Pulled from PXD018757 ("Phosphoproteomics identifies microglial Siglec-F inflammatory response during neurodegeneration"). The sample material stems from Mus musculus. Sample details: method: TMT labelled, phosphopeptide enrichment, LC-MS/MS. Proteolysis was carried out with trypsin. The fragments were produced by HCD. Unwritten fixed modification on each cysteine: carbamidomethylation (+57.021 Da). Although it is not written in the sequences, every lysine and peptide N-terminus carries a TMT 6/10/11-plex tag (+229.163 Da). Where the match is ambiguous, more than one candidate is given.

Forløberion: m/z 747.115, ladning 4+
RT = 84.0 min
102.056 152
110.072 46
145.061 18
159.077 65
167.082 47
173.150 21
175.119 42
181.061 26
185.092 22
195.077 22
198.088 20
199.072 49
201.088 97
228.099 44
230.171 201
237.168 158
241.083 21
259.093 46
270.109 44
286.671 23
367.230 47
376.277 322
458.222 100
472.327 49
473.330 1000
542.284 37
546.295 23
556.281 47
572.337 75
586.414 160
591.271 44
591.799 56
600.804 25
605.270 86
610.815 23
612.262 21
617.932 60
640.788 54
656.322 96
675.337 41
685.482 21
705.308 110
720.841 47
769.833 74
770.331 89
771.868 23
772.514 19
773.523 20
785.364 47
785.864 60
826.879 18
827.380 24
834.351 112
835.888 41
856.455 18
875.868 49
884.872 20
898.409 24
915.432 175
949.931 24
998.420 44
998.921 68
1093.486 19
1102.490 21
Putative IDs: {"RADNCS[Phospho]PVAEEETTGSAESVLPK": "99%"}
Modifications: phosphorylation on S6 | Formula: C115[13C]8H204N31[15N]2O48PS | Calculated mass: 2984.4204 Da | Matched intensity: 80% | Cleavages seen: 12 of 22 | Source protein: Protein TANC1 (Tanc1, Q0VGY8) | Protein's organism: Mus musculus
Explained peaks:
y2: 473.330
y1: 376.277
cleaved tag: 230.171
b6-H3PO4: 915.432
y3: 586.414
y2++: 237.168
Imm-E: 102.056
b12++: 834.351
b10++: 705.308
b6-H3PO4++: 458.222
int AE: 201.088
b10-H3PO4++: 656.322
b11++ iso1: 770.331
b8++: 605.270
b3: 572.337
b11++: 769.833
b16-NH3++: 998.921
int TG: 159.077
b12-H3PO4++ iso1: 785.864
b9-H3PO4++: 591.799
b9++: 640.788
b13-H2O++: 875.868
b12-H3PO4++: 785.364
b8-H3PO4++: 556.281
b11-H3PO4++: 720.841
int EE: 259.093
b16-H2O++: 998.420
b13-H3PO4++: 835.888
b3++: 286.671
int EE-H2O: 241.083
y4: 685.482
b13++: 884.872
y5: 772.514
int GS: 145.061